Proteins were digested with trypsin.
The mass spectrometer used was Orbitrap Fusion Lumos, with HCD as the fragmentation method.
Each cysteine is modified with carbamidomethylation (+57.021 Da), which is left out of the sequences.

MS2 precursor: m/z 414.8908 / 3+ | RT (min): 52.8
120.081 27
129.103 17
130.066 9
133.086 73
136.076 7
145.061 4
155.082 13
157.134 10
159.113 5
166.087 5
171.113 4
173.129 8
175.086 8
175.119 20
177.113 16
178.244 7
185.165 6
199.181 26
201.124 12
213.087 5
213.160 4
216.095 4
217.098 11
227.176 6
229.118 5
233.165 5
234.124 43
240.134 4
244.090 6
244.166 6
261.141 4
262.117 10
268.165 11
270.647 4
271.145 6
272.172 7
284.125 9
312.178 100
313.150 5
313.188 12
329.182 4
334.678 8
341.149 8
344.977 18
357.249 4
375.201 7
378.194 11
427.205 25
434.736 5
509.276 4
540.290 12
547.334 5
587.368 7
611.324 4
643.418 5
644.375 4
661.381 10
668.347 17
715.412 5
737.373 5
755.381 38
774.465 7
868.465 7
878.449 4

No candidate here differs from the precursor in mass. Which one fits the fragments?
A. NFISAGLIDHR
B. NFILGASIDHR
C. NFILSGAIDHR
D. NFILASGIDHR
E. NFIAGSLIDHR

The answer is C, NFILSGAIDHR. Number of matched b and y ions: 9 for A, 11 for B, 14 for C, 11 for D and 9 for E.

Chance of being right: 0.99
Ions assigned: 120.081 (imm. F), 145.061 (internal SG), 173.129 (internal LS-CO), 175.119 (y1), 199.181 (internal IL-CO), 201.124 (internal LS), 227.176 (internal IL), 229.118 (internal ID), 234.124 (a2), 262.117 (b2), 270.647 (y4 2+), 312.178 (y2), 329.182 (internal LSGA), 334.678 (y6 2+), 375.201 (b3), 378.194 (y7 2+), 427.205 (y3), 434.736 (y8 2+), 540.290 (y4), 611.324 (y5), 668.347 (y6), 737.373 (y7-H2O), 755.381 (y7), 868.465 (y8)